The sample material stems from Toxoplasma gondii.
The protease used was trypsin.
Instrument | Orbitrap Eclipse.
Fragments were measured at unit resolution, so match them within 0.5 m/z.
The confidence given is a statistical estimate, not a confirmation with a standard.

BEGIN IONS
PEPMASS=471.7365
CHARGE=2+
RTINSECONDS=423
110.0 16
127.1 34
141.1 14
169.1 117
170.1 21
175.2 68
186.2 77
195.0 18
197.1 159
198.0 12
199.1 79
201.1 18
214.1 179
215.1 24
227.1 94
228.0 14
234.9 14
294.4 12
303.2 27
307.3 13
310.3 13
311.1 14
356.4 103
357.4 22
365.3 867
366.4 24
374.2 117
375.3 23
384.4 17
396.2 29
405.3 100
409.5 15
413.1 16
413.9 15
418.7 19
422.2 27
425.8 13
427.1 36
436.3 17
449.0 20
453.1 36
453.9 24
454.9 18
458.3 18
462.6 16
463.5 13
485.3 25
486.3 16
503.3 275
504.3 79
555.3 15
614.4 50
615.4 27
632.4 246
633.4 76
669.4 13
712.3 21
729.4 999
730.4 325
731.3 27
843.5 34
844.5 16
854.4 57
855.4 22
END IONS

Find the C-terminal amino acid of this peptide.
Arginine (R).

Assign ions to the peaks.
y1 175.2
a2 186.2
b2-NH3 197.1
b2 214.1
y2 303.2
y6-H2O^2+ or y3-H2O 356.4
y6^2+ 365.3
y3 374.2
y3 13C 375.3
y4-H2O 485.3
y4 503.3
y4 13C 504.3
y5-H2O 614.4
y5 632.4
y5 13C 633.4
y6-NH3 712.3
y6 729.4
y6 13C 730.4
y7 843.5
y7 13C 844.5

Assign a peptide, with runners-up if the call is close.
VNPEEAQR
Confidence: very high

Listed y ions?
y1, y2, y3, y4, y5, y6 and y7.

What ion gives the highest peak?
That peak, m/z 729.4, is y6: the last 6 residues (PEEAQR), charge 1+.

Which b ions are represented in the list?
b2.